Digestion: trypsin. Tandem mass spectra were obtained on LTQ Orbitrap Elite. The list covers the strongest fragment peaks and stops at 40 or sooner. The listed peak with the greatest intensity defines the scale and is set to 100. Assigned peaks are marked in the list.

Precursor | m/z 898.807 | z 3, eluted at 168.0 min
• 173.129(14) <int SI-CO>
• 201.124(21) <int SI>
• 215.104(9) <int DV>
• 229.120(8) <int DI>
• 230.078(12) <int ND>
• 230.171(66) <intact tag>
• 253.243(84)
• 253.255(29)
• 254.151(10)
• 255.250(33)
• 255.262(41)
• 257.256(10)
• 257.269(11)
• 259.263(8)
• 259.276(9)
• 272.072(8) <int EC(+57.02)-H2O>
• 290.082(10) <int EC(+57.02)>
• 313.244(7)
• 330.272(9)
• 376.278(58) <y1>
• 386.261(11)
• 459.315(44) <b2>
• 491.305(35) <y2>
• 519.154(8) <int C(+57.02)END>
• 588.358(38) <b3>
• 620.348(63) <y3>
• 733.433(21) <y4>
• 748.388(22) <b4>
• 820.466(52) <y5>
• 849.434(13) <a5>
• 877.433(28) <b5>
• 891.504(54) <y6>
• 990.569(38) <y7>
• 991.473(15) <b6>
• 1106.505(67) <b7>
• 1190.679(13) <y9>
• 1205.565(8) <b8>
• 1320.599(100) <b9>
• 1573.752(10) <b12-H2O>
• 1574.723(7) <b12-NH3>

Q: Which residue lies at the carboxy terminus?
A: K, lysine.

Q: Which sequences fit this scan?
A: TK(+229.16)EC(+57.02)ENDVDIASIVASIEDK(+229.16), probability 90%

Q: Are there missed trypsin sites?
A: 1 left uncut: after K2.

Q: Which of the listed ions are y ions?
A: y1, y2, y3, y4, y5, y6, y7 and y9.

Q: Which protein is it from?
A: Vitellogenin domain-containing protein (MGAL_10B076141, A0A8B6HLJ4), residues 455 to 474.